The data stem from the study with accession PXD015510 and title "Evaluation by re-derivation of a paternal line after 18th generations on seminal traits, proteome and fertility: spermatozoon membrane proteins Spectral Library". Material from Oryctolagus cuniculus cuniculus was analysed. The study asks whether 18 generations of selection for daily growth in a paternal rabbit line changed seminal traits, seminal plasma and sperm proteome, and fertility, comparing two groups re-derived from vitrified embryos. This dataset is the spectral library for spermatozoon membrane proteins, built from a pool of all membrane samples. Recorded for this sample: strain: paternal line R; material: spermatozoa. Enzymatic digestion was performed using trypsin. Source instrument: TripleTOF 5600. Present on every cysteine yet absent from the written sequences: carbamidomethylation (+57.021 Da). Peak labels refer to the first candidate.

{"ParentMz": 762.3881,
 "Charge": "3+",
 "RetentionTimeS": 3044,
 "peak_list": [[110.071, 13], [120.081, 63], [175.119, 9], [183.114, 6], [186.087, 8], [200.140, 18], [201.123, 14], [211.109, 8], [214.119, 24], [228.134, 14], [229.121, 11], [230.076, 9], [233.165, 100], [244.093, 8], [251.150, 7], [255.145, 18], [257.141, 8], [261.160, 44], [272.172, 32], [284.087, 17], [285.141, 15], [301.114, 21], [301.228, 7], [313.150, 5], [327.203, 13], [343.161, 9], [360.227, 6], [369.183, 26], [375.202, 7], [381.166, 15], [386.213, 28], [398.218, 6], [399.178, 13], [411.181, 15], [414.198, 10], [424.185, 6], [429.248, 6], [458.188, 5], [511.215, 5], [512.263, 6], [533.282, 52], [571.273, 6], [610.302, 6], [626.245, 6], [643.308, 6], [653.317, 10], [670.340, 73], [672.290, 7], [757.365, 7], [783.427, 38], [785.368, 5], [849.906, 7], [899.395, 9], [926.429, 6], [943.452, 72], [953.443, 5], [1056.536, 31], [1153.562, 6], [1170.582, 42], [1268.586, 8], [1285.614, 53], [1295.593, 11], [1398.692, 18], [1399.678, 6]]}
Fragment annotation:
- y1 +R, 175.119
- y2 +P, 272.172
- y3 +N, 386.213
- y4 +F, 533.282
- y5 +H, 670.340
- y6 +L, 783.427
- y7 +C, 943.452
- y8 +L, 1056.536
- y9 +N, 1170.582
- y10 +D, 1285.614
- y10++, 643.308
- y11 +I, 1398.692
- y12++ +D, 757.365
- y14++ +GQ, 849.906
- b2 +FI, 261.160
- b3 +V, 360.227
- y2-NH3, 255.145
- y3-NH3, 369.183
- y5-NH3, 653.317
- y7-NH3, 926.429
- y9-NH3, 1153.562
- y10-NH3, 1268.586
- a2, 233.165
- internal GQ, 186.087
- internal NL-CO, 200.140
- internal VN, 214.119
- internal NL, 228.134
- internal DN, 230.076
- internal QD, 244.093
- internal LH, 251.150
- internal GQD, 301.114
- internal IVN, 327.203
- internal IDN, 343.161
- internal LHF, 398.218
- internal HFN, 399.178
- internal CLH, 411.181
- internal LGQD, 414.198
- internal DIDN, 458.188
- internal LHFN, 512.263
- immonium H, 110.071
- immonium F, 120.081
ID: FIVNLGQDIDNLCLHFNPR
How sure: 0.99
Modifications: only the fixed ones | Elemental formula: C102H157N29O29S | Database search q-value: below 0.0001 | Taxon: Oryctolagus cuniculus